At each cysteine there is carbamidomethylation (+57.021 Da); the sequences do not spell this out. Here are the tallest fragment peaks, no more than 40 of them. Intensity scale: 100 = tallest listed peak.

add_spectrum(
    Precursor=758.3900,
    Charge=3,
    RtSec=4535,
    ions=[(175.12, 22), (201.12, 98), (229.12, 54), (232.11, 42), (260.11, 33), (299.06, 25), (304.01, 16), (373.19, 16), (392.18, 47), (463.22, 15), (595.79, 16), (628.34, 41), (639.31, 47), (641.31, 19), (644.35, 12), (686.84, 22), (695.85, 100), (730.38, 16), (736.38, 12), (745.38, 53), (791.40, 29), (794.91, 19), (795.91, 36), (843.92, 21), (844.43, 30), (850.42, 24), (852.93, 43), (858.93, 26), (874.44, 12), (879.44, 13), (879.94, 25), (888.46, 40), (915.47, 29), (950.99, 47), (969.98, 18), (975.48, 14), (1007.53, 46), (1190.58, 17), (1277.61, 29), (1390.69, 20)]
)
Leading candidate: CVIALQEGDVDTLDRTAGAIR - 90%
Chemical formula: C94H161N29O34S; Monoisotopic mass: 2272.1481 Da; Error: +0.0 ppm; Matched intensity: 27%; Backbone bonds with an ion: 8 of 20; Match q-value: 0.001; Observed mass: 2272.148 Da; Stretches of unproven order: C1-V2, G8-D9, V10-I20
Ion assignments: 175.12 = y1 | 644.35 = y12²⁺ | 730.38 = y14²⁺ | 794.91 = y15²⁺ | 858.93 = y16²⁺ | 915.47 = y17²⁺ | 950.99 = y18²⁺ | 1007.53 = y19²⁺ | 260.11 = b2 | 373.19 = b3 | 850.42 = y16-NH3²⁺ | 232.11 = a2

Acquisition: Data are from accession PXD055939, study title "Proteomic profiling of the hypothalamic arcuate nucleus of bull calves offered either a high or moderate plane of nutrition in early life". The sample is from Bos taurus. Sample conditions: material: hypothalamic arcuate nucleus. The enzyme used for digestion was trypsin. Precursors were fragmented using HCD; instrument: Q Exactive HF.